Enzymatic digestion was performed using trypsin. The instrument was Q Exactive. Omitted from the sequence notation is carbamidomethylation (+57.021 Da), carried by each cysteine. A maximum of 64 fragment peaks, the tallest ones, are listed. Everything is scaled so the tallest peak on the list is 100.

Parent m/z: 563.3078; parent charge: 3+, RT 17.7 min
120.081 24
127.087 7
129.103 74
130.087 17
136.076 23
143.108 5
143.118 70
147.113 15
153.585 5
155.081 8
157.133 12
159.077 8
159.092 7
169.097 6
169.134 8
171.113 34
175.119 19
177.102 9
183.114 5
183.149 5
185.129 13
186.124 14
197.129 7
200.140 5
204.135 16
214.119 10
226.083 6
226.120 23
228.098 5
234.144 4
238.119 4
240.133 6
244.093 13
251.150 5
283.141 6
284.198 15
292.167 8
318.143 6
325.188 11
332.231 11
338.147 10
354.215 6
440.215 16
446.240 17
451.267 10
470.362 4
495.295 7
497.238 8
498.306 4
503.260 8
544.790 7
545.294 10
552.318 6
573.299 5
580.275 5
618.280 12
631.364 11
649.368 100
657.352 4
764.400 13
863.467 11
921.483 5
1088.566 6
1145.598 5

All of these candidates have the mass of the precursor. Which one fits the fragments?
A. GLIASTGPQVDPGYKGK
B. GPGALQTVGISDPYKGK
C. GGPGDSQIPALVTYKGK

The answer is A, GLIASTGPQVDPGYKGK.

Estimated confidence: 0.99
Peak assignments: internal GP-CO at 127.087, y1-H2O+ at 129.103, y1-NH3+ at 130.087, immonium Y at 136.076, a2+ at 143.118, y1+ at 147.113, internal GP at 155.081, internal IA-CO at 157.133, internal AS at 159.077, b2+ at 171.113, internal IA at 185.129, y2-H2O+ at 186.124, y2+ at 204.135, internal PQ at 226.120, internal GPQ at 283.141, b3+ at 284.198, internal YK at 292.167, internal PGY at 318.143, y6++ at 325.188, y3+ at 332.231, internal PQVD at 440.215, internal PGYK at 446.240, y4+ at 495.295, internal PGYKG at 503.260, y10++ at 544.790, y5+ at 552.318, y11++ at 573.299, y6+ at 649.368, y7+ at 764.400, y8+ at 863.467, y10+ at 1088.566, y11+ at 1145.598